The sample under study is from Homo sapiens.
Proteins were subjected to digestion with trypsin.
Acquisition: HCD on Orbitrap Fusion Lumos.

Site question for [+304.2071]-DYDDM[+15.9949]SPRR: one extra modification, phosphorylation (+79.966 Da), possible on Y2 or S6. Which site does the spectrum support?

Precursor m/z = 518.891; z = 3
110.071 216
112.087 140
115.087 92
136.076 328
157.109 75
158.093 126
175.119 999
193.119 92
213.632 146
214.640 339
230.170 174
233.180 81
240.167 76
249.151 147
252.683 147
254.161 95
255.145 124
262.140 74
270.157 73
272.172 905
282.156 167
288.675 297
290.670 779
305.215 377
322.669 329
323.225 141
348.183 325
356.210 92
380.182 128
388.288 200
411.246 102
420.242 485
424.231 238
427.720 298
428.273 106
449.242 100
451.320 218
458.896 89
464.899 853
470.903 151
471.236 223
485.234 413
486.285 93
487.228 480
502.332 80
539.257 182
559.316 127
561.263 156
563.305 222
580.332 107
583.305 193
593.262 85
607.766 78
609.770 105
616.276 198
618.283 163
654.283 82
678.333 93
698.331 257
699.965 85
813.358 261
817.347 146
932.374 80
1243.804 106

Evidence: b2+ at 583.305, b3+ at 698.331 and b4+ at 813.358. Fits S6. Does not fit Y2. The site of modification is S6; the peptide is [+304.2071]-DYDDM[+15.9949]S[+79.9663]PRR.

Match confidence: 90%
Other contenders: [+304.2071]-DYDDM[+15.9949]S[+79.9663]RPR (10%)
Peak annotations under the best match: y1+ 175.12 | b1+ 420.24 | tag ion 305.22 | y3++ 214.64 | y5-H3PO4++ 322.67 | immonium Y 136.08 | b4+ 813.36 | b3+ 698.33 | b2+ 583.31 | y4-H3PO4++ 249.15 | immonium R-NH3 112.09 | y6-H3PO4++ 380.18 | y1-NH3+ 158.09 | y3+ 428.27 | y3-NH3+ 411.25 | y1-H2O+ 157.11